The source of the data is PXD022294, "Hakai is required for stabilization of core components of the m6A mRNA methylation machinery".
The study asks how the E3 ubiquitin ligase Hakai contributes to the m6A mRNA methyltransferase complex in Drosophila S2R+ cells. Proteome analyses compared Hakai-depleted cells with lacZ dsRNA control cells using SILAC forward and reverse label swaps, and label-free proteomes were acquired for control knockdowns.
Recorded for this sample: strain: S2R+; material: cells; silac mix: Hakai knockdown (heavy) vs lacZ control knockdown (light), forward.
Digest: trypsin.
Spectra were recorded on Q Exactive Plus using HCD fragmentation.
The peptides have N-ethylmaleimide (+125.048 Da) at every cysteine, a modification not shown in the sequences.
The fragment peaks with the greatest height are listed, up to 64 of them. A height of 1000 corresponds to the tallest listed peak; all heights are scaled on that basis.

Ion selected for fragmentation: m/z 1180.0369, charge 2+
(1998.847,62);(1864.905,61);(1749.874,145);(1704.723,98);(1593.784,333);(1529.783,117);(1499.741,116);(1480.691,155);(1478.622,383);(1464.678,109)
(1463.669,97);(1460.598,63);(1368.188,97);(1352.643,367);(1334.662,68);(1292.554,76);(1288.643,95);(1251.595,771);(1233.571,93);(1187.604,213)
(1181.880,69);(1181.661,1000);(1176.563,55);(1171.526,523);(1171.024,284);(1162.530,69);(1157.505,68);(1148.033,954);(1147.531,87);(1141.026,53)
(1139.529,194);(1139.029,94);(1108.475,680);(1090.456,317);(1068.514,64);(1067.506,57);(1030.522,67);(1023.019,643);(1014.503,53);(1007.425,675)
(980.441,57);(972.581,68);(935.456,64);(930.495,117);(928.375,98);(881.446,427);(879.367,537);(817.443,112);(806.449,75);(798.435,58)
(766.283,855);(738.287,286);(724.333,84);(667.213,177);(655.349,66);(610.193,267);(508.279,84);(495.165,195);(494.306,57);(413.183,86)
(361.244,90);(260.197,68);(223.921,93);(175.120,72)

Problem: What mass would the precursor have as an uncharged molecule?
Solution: First m/z − 1.00728, then × 2: 2358.059 Da.

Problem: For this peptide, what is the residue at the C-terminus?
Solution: The residue is lysine (K).

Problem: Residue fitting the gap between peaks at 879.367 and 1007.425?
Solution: Peak-to-peak difference 128.058; matches glutamine (Q), residue mass 128.059.

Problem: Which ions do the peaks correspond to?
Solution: 260.20 y2+ +IK, 361.24 y3+ +T, 508.28 y4+ +M(ox), 655.35 y5+ +F, 881.45 y7+ +PQ(deam), 1067.51 y9+ +GE, 1251.60 y11+ +PS, 1352.64 y12+ +T, 1480.69 y13+ +Q, 1593.78 y14+ +L, 1749.87 y16+ +GV, 1864.91 y17+ +D, 495.17 b3+ +CEH, 610.19 b4+ +D, 667.21 b5+ +G, 766.28 b6+ +V, 879.37 b7+ +L, 1007.43 b8+ +Q, 1108.48 b9+ +T, 1292.55 b11+ +PS, 1478.62 b13+ +GE, 1704.72 b15+ +PQ(deam), 817.44 y7-CH4SO+, 1233.57 y11-H2O+, 1288.64 y12-CH4SO+, 1463.67 y13-NH3+, 1529.78 y14-CH4SO+, 1090.46 b9-H2O+, 1460.60 b13-H2O+, 738.29 a6+, 1148.03 prec-CH4SO++, 1171.02 prec-H2O++, 1171.53 prec-NH3++, 1068.51 y9+ 13C, 1464.68 y13-NH3+ 13C

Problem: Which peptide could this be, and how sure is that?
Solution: CEHDGVLQTPSGEPQ(deam)FM(ox)TIK (98%)

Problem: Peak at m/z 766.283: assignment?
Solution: The peak at m/z 766.283 is b6+: the first 6 residues (CEHDGV), charge 1+.

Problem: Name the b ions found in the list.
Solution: b3, b4, b5, b6, b7, b8, b9, b11, b13 and b15.